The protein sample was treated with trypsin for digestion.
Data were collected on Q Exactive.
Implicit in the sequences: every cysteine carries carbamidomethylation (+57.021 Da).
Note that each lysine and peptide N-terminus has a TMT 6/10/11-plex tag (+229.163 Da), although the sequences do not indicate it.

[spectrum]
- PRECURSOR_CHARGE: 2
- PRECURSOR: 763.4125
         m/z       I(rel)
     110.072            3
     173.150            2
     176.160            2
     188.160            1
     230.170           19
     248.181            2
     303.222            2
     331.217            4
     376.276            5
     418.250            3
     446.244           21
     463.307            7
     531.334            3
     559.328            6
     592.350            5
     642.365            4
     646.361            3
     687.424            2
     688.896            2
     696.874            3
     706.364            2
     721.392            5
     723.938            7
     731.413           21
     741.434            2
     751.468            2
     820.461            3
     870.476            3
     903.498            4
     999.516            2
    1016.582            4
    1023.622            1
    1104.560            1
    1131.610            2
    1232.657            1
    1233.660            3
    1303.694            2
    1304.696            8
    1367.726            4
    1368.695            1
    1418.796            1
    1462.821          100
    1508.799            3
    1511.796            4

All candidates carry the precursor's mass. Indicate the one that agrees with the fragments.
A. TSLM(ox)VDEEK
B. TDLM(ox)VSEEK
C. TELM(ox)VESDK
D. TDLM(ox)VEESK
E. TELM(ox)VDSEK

Answer: D
Counting the matched b and y ions gives 4 for A, 7 for B, 2 for C, 9 for D and 3 for E.

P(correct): 0.99
What each peak is: 731.413 p-CH4SO^2+, 446.244 b2, 230.170 intact tag, 463.307 y2, 559.328 b3, 376.276 y1, 592.350 y3, 721.392 y4, 642.365 b4-CH4SO, 903.498 y6-CH4SO, 331.217 b1, 1016.582 y7-CH4SO, 820.461 y5, 418.250 a2, 531.334 a3, 870.476 b6-CH4SO, 303.222 a1, 999.516 b7-CH4SO, 741.434 b5-CH4SO, 1131.610 y8-CH4SO, 706.364 b4